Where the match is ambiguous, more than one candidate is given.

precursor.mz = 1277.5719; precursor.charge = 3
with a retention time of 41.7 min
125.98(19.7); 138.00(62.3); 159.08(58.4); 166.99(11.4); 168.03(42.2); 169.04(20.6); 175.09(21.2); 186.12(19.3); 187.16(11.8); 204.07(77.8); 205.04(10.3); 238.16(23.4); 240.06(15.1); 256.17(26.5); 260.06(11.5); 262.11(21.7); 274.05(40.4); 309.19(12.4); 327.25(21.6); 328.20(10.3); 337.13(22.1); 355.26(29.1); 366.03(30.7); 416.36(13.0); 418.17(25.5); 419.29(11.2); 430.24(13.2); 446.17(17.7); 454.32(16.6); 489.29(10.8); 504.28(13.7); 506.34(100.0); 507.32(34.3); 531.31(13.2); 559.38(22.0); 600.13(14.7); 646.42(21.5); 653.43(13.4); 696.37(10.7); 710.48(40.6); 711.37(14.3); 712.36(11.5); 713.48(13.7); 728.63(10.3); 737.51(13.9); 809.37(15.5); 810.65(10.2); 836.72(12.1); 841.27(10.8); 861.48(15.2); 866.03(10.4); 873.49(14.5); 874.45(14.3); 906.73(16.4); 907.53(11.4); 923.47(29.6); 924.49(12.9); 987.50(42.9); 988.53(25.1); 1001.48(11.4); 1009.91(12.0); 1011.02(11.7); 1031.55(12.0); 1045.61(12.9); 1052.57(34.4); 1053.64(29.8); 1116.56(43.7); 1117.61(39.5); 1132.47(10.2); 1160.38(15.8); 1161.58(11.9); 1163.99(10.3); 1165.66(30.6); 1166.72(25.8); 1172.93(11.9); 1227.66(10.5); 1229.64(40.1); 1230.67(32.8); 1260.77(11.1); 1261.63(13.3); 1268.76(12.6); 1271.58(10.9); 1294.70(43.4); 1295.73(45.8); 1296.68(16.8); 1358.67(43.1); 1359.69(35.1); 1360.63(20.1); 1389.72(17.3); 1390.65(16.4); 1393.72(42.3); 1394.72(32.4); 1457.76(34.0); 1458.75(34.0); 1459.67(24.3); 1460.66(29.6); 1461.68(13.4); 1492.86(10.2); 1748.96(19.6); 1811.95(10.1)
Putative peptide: GSDWLGDQDAIHYMTEQ(deam)APASVVELENYGM(ox)PFSR 45% / GSDWLGDQDAIHYMTEQAPASVVELENYGM(ox)PFSR selected as M+1 20% / something unlisted 35%
Neutral mass: 3829.694 Da
Fragment matches for the first candidate:
* 159.08 = imm(W)
* 175.09 = y1
* 260.06 = b3
* 262.11 = y2
* 327.25 = y5²⁺
* 446.17 = b4
* 489.29 = y4-NH3
* 506.34 = y4
* 507.32 = y4+i
* 531.31 = a5
* 559.38 = b5
* 653.43 = y5
* 710.48 = y6
* 711.37 = y6+i
* 873.49 = y7
* 906.73 = y16²⁺
* 987.50 = y8
* 988.53 = y8+i
* 1001.48 = b18-H2O²⁺
* 1045.61 = b10
* 1116.56 = y9
* 1229.64 = y10
* 1230.67 = y10+i
* 1268.76 = y22²⁺
* 1295.73 = b12
* 1296.68 = b12+i
* 1358.67 = y11
* 1359.69 = y11+i
* 1393.72 = y24²⁺
* 1457.76 = y12
* 1458.75 = b13
* 1459.67 = b13+i
* 1811.95 = y16

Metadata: Taxonomy: Mus musculus. The sample: strain: C57BL/6J; material: sciatic nerve myelin fraction (pooled nerves); extract: myelin isolated by sucrose gradient ultracentrifugation. Proteolysis was carried out with trypsin. The measurements used Orbitrap Fusion Lumos as the mass spectrometer and HCD for fragmentation. Fragment tolerance: 0.5 m/z.